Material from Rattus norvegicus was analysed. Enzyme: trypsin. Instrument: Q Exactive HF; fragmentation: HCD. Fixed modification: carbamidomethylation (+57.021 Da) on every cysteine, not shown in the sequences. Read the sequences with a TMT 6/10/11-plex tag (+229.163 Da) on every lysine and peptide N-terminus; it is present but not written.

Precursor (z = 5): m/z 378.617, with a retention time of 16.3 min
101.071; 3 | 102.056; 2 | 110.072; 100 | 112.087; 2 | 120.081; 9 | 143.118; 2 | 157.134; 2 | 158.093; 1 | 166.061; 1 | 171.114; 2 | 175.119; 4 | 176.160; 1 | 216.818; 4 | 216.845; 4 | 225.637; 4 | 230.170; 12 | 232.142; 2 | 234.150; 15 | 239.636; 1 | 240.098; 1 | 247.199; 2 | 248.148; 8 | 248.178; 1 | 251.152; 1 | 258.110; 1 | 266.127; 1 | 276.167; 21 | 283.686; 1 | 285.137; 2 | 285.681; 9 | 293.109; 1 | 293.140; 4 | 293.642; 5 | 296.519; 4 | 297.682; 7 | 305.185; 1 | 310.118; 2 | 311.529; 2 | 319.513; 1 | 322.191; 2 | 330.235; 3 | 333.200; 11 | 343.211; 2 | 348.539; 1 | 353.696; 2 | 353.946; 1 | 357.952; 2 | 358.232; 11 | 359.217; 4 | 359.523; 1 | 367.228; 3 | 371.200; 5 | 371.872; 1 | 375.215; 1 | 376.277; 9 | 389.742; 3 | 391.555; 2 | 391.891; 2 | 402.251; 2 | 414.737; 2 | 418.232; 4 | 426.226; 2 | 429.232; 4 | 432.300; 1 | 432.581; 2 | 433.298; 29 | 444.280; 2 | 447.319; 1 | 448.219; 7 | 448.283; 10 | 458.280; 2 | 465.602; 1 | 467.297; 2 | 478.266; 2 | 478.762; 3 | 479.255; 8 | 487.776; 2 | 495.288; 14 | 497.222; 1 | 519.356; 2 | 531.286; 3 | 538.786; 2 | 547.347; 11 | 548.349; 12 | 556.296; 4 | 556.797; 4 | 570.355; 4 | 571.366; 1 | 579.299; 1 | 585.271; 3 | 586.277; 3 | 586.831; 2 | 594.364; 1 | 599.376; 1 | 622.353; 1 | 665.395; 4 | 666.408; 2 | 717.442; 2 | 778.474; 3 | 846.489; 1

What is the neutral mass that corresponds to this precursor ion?
It is 1888.049 Da, since (m/z − 1.00728) × 5 gives that value.

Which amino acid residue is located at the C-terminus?
Residue: lysine (K).

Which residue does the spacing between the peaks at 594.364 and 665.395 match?
Gap of 71.031 observed, consistent with residue mass 71.037 for alanine (A).

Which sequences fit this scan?
QHVALHQEFHGK
Estimated confidence: 0.99
Also possible: none

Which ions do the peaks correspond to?
- 376.28: y1
- 433.30: y2
- 570.36: y3
- 285.68: y3++
- 359.22: y4++
- 556.30: y7++
- 371.20: y7+++
- 432.58: y9+++
- 465.60: y10+++
- 358.23: b1
- 495.29: b2
- 248.15: b2++
- 594.36: b3
- 297.68: b3++
- 665.40: b4
- 333.20: b4++
- 778.47: b5
- 389.74: b5++
- 458.28: b6++
- 348.54: b7+++
- 586.83: b8++
- 391.56: b8+++
- 414.74: y5-H2O++
- 478.76: y6-H2O++
- 479.26: y6-NH3++
- 478.27: b2-NH3
- 239.64: b2-NH3++
- 330.24: a1
- 467.30: a2
- 375.22: prec-NH3^5
- 143.12: VA-CO internal
- 171.11: VA internal
- 240.10: QE-H2O internal
- 251.15: LH internal
- 258.11: QE internal
- 266.13: HQ internal
- 285.14: FH internal
- 322.19: ALH internal
- 101.07: Q immonium
- 102.06: E immonium
- 110.07: H immonium
- 120.08: F immonium
- 230.17: cleaved tag
- 391.89: b8+++ M+1
- 556.80: y7++ M+1

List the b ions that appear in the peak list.
b1, b2, b3, b4, b5, b6, b7 and b8.

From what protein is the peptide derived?
Protein FMC1 homolog (Fmc1, Q4G012), residues 75 to 86.